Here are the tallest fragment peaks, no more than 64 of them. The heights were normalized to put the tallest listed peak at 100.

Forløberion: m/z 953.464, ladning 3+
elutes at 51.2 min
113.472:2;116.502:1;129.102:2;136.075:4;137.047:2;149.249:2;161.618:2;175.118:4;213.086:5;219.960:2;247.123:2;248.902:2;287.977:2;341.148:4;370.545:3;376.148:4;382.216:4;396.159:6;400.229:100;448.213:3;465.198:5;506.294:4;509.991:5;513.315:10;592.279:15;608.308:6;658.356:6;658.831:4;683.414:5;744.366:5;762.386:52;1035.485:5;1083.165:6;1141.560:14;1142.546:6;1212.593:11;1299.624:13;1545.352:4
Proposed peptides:
  HGSNPVGLPENLTNGASAGNGDDGLIPQR as its M+1 isotope (85%)
Modified residues: none
Elemental formula: C118H189N39O44
Calculated mass: 2856.3751 Da
Matched intensity: 75%
Bonds covered: 13 of 28
Precursor neutral mass: 2857.370 Da (M+1 peak)
Order not fixed by the main ion series: H1-N4, P5-V6, G7-L8, P9-L12, N14-G15, G19-D23, G24-L25, P27-Q28
Matched peaks:
  175.118 y1
  382.216 y3-H2O
  396.159 b4
  400.229 y3
  513.315 y4
  592.279 b6
  608.308 b12²⁺
  658.831 b13²⁺
  683.414 y6
  744.366 b15²⁺
  762.386 b8
  1141.560 y11
  1212.593 y12
  1299.624 y13

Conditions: Species: Homo sapiens. The proteins had been digested by trypsin. The technique used to fragment the peptides was HCD.